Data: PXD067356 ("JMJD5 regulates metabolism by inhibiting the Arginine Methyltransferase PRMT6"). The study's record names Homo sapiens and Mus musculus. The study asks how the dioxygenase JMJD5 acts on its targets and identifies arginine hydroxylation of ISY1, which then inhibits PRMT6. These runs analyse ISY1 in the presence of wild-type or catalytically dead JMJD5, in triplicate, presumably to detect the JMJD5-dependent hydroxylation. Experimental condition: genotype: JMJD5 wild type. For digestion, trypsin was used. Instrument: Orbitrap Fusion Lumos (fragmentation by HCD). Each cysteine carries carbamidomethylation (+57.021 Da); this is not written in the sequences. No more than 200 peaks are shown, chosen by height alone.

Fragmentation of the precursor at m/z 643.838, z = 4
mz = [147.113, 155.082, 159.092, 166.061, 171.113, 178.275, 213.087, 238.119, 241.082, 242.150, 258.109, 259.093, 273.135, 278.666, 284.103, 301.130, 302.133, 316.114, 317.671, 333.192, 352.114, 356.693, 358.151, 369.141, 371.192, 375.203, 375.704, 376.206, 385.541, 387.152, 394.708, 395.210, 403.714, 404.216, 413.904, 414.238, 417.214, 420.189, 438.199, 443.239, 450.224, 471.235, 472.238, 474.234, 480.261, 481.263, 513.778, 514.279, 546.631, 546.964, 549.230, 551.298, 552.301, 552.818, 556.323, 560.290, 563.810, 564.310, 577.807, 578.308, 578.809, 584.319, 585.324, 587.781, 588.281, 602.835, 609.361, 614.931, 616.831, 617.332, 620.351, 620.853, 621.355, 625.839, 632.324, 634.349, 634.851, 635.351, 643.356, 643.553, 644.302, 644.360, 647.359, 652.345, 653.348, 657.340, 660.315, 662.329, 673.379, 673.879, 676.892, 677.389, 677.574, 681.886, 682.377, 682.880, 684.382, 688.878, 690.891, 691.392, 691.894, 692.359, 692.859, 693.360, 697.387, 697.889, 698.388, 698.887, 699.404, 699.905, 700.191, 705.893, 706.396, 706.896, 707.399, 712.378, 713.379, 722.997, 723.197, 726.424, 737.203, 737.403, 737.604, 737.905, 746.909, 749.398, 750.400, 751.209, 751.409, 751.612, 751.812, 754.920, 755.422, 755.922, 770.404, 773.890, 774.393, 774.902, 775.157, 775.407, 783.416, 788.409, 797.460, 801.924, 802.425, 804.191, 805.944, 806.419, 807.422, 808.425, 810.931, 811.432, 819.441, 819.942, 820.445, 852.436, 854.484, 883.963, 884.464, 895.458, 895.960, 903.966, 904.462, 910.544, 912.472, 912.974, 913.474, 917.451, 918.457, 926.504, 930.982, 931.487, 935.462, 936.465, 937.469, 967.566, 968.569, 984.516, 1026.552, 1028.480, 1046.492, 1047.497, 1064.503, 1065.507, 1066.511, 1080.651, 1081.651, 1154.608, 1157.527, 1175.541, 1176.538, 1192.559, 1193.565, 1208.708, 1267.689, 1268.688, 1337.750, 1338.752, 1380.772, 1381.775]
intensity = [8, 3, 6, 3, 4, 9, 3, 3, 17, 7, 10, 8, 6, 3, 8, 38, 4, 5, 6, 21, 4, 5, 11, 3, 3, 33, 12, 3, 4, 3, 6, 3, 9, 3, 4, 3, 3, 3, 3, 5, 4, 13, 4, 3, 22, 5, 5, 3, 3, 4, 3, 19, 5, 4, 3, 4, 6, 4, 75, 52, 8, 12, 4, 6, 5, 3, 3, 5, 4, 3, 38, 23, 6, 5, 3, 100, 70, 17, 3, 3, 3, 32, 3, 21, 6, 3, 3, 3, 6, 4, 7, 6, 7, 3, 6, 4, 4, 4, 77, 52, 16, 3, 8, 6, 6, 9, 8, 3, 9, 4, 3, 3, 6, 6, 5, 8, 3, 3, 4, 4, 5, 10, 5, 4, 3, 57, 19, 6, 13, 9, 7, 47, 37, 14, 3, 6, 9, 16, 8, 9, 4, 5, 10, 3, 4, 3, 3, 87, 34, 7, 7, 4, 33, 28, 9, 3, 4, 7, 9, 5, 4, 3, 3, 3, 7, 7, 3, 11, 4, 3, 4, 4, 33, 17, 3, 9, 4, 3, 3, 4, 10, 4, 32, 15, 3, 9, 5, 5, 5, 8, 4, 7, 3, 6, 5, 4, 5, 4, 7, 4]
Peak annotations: {"147.113": "y1", "155.082": "int(GP)", "159.092": "W immonium", "171.113": "int(GI)", "241.082": "int(EE-H2O)", "242.150": "int(LQ)", "258.109": "int(QE)", "259.093": "int(EE)", "273.135": "a2", "301.130": "b2", "302.133": "b2 isotope", "316.114": "int(EEG)", "317.671": "y5-H2O^2+", "333.192": "y2", "356.693": "b6^2+", "358.151": "b3", "369.141": "int(QEE-H2O)", "371.192": "int(LQE)", "375.203": "y6^2+", "375.704": "y6^2+ isotope", "376.206": "y6^2+ 2nd isotope", "385.541": "b10^3+", "387.152": "int(QEE)", "394.708": "y7-H2O^2+", "395.210": "y7-H2O^2+ isotope", "403.714": "y7^2+", "404.216": "y7^2+ isotope", "417.214": "int(PTAF)", "443.239": "a4", "471.235": "b4", "472.238": "b4 isotope", "480.261": "y3", "481.263": "y3 isotope", "513.778": "b9^2+", "514.279": "b9^2+ isotope", "546.631": "b14^3+", "546.964": "b14^3+ isotope", "551.298": "y4", "552.301": "y4 isotope", "556.323": "a5", "577.807": "b10^2+", "578.308": "b10^2+ isotope", "578.809": "b10^2+ 2nd isotope", "584.319": "b5", "585.324": "b5 isotope", "587.781": "y10-H2O^2+", "588.281": "y10-H2O^2+ isotope", "625.839": "b11-NH3^2+", "634.349": "b11^2+", "634.851": "b11^2+ isotope", "635.351": "b11^2+ 2nd isotope", "652.345": "y5", "653.348": "y5 isotope", "681.886": "b12-H2O^2+", "682.377": "b12-NH3^2+", "682.880": "b12-NH3^2+ isotope", "684.382": "a6", "690.891": "b12^2+", "691.392": "b12^2+ isotope", "691.894": "b12^2+ 2nd isotope", "712.378": "b6", "713.379": "b6 isotope", "749.398": "y6", "750.400": "y6 isotope", "751.409": "y6 2nd isotope", "754.920": "b13^2+", "755.422": "a7", "783.416": "b7", "788.409": "y7-H2O", "806.419": "y7", "807.422": "y7 isotope", "808.425": "y7 2nd isotope", "810.931": "b14-NH3^2+", "811.432": "b14-NH3^2+ isotope", "819.441": "b14^2+", "819.942": "b14^2+ isotope", "820.445": "b14^2+ 2nd isotope", "852.436": "b8-H2O", "883.963": "b15^2+", "884.464": "b15^2+ isotope", "895.458": "y15^2+", "895.960": "y15^2+ isotope", "903.966": "b16-NH3^2+", "904.462": "b16-NH3^2+ isotope", "912.472": "b16^2+", "912.974": "b16^2+ isotope", "913.474": "b16^2+ 2nd isotope", "917.451": "y8-H2O", "918.457": "y8-H2O isotope", "930.982": "y16^2+", "931.487": "y16^2+ isotope", "935.462": "y8", "936.465": "y8 isotope", "937.469": "y8 2nd isotope", "1026.552": "b9", "1046.492": "y9-H2O", "1047.497": "y9-H2O isotope", "1064.503": "y9", "1065.507": "y9 isotope", "1066.511": "y9 2nd isotope", "1154.608": "b10", "1175.541": "y10-NH3", "1176.538": "y10-NH3 isotope", "1192.559": "y10", "1193.565": "y10 isotope", "1267.689": "b11", "1268.688": "b11 isotope", "1380.772": "b12", "1381.775": "b12 isotope"}
ID: YHGILQASRQILQEEGPTAFWK [firm]
Modified residues: none | Molecular formula: C118H178N32O33 | Theoretical neutral mass: 2571.3234 Da | Cleavages seen: 19 of 21 | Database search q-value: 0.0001 | Organism: Homo sapiens | Measured neutral mass: 2571.323 Da | Order not shown by the fragments: Y1-H2, S8-R9